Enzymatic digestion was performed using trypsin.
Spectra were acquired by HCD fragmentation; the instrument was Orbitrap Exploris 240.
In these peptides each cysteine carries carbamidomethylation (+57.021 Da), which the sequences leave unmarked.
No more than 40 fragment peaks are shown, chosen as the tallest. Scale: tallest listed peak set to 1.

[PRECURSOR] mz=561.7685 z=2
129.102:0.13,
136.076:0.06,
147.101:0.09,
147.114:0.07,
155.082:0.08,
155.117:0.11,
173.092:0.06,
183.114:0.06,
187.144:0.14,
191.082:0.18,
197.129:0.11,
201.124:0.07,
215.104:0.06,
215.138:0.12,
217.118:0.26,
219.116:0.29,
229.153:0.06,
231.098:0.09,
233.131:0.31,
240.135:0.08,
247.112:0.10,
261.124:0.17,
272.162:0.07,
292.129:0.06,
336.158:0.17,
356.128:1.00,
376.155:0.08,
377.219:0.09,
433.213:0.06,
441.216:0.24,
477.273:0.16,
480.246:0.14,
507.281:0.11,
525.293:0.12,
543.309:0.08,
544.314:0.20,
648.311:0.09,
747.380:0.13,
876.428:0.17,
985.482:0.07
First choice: M(ox)VEVNNCLK
Chance of being right: 0.99
Formula: C45H79N13O16S2; Error: +1.4 ppm; Share of listed intensity explained: 19%; Precursor neutral mass: 1121.522 Da
Peaks accounted for:
129.102:0.13 "y1-H2O",
136.076:0.06 "?",
147.101:0.09 "?",
147.114:0.07 "y1",
155.082:0.08 "?",
155.117:0.11 "?",
173.092:0.06 "?",
183.114:0.06 "b2-CH4SO",
187.144:0.14 "?",
191.082:0.18 "?",
197.129:0.11 "?",
201.124:0.07 "?",
215.104:0.06 "?",
215.138:0.12 "?",
217.118:0.26 "?",
219.116:0.29 "a2",
229.153:0.06 "?",
231.098:0.09 "?",
233.131:0.31 "?",
240.135:0.08 "?",
247.112:0.10 "b2",
261.124:0.17 "?",
272.162:0.07 "?",
292.129:0.06 "?",
336.158:0.17 "?",
356.128:1.00 "?",
376.155:0.08 "b3",
377.219:0.09 "?",
433.213:0.06 "?",
441.216:0.24 "?",
477.273:0.16 "?",
480.246:0.14 "?",
507.281:0.11 "?",
525.293:0.12 "?",
543.309:0.08 "?",
544.314:0.20 "?",
648.311:0.09 "y5",
747.380:0.13 "y6",
876.428:0.17 "y7",
985.482:0.07 "?"